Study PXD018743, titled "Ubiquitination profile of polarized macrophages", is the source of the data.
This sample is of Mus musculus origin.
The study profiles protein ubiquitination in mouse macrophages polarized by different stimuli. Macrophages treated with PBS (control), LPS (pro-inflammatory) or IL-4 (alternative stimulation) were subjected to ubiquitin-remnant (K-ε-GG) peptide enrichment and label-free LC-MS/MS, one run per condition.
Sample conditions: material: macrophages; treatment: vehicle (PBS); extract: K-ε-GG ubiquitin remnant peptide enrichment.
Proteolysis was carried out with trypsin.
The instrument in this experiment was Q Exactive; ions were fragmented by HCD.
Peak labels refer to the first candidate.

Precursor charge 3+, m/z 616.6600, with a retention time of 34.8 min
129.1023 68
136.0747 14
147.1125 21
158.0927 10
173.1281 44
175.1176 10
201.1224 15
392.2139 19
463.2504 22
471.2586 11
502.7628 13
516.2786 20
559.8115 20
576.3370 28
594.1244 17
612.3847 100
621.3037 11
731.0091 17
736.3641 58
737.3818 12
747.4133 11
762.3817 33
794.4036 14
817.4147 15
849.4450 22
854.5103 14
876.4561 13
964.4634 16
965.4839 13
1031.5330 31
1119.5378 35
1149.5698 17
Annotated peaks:
y1: 147.1125
y4: 392.2139
y5: 463.2504
y6: 576.3370
y7: 736.3641
y8: 849.4450
y9: 964.4634
y11: 1149.5698
y1-H2O: 129.1023
y15-H2O(2+): 794.4036
Plausible peptides:
  K(gg)QSLKNADLC(cam)IASGTK [55%]
  KQSLK(gg)NADLC(cam)IASGTK [45%]
Localization is not certain.
Observed mass: 1846.958 Da